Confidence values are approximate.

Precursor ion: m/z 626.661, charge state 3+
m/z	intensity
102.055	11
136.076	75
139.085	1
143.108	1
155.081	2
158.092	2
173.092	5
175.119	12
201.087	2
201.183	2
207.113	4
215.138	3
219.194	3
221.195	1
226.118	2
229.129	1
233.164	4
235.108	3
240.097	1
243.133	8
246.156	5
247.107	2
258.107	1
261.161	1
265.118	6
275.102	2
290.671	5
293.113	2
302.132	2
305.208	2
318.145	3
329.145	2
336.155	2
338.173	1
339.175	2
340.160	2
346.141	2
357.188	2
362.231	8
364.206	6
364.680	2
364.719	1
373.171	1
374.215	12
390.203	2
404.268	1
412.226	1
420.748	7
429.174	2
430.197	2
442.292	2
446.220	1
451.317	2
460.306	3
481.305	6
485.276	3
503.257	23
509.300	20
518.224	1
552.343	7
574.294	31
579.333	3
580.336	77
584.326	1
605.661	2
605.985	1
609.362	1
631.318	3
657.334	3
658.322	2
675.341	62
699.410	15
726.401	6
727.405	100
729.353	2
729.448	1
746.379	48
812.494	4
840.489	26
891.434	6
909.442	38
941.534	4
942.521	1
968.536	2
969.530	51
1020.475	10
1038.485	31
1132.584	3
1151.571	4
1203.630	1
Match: (+304.21)-GFAFIEYATAEQAR
Probability correct: 99%
Mods: an iTRAQ 8-plex tag on the N-terminus
Formula: C79[13C]7H128N21[15N]O25
Source protein: RRM domain-containing protein (PTTT1_LOCUS10935, A0A8J9X2J0)
Position in protein: 60-73
Measured neutral mass: 1876.961 Da
Identified fragments: {"immonium E": 102.055, "immonium Y": 136.076, "int AT-H2O": 155.081, "y1-NH3": 158.092, "int AT": 173.092, "y1": 175.119, "int AE": 201.087, "int YA-CO": 207.113, "int IE-CO": 215.138, "y2-NH3": 229.129, "int FI-CO": 233.164, "int YA": 235.108, "int EQ-H2O": 240.097, "int IE": 243.133, "y2": 246.156, "int EQ": 258.107, "int FI": 261.161, "int EY-CO": 265.118, "int EY-H2O": 275.102, "int EY": 293.113, "int TAE": 302.132, "int YAT-H2O": 318.145, "int AEQ": 329.145, "int YAT": 336.155, "y6 2+": 338.173, "y3-NH3": 357.188, "b1": 362.231, "int ATAE": 373.171, "y3": 374.215, "int FIE": 390.203, "y8-H2O 2+": 446.220, "a2": 481.305, "y4": 503.257, "b2": 509.300, "a3": 552.343, "y5": 574.294, "b3": 580.336, "y6-H2O": 657.334, "y6-NH3": 658.322, "y6": 675.341, "a4": 699.410, "b4": 727.405, "y7-NH3": 729.353, "y7": 746.379, "a5": 812.494, "b5": 840.489, "y8-H2O": 891.434, "y8": 909.442, "a6": 941.534, "b6": 969.530, "y9-H2O": 1020.475, "y9": 1038.485, "b7": 1132.584, "y10": 1151.571, "b8": 1203.630}

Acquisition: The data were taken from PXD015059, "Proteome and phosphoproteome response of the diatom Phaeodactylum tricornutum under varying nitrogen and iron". The origin of the sample is Phaeodactylum tricornutum. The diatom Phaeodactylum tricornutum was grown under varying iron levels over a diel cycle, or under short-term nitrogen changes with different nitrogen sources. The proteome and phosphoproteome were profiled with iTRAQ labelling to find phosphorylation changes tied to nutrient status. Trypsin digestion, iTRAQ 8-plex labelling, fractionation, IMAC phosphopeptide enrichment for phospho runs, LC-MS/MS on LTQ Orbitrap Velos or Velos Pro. Recorded for this sample: material: cells. Digestion of the proteins employed trypsin. Spectrometer: LTQ Orbitrap Velos.